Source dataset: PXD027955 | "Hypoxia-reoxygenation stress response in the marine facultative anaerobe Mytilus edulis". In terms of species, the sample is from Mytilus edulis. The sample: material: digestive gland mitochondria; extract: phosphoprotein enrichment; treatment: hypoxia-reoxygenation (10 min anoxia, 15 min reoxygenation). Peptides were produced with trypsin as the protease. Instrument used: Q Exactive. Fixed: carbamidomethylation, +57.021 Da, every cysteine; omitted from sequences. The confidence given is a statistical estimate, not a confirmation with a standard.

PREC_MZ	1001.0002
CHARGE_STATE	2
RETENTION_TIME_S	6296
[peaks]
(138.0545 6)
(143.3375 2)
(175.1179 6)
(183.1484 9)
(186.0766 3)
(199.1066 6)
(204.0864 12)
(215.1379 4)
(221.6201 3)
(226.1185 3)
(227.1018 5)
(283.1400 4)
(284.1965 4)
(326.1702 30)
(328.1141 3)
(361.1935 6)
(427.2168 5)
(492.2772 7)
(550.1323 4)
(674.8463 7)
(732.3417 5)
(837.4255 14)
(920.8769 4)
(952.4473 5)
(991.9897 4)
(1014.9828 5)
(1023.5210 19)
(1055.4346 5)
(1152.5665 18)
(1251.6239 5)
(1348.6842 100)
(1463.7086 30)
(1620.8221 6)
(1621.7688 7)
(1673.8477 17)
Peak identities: [(175.1179, "y1"), (361.1935, "y2"), (1023.5210, "y7"), (1152.5665, "y8"), (1251.6239, "y9"), (1348.6842, "y10"), (674.8463, "y10 2+"), (1463.7086, "y11"), (1673.8477, "y13"), (837.4255, "y13 2+"), (227.1018, "b2"), (199.1066, "a2"), (991.9897, "prec-H2O 2+"), (326.1702, "int(PID)"), (427.2168, "int(TPID)")]
Hits:
1. EPTPIDPVEYEELKWR (99%)
Calculated mass: 1999.9891 Da; Intensity explained: 73%; Bonds covered: 9 of 15; Organism: Mytilus edulis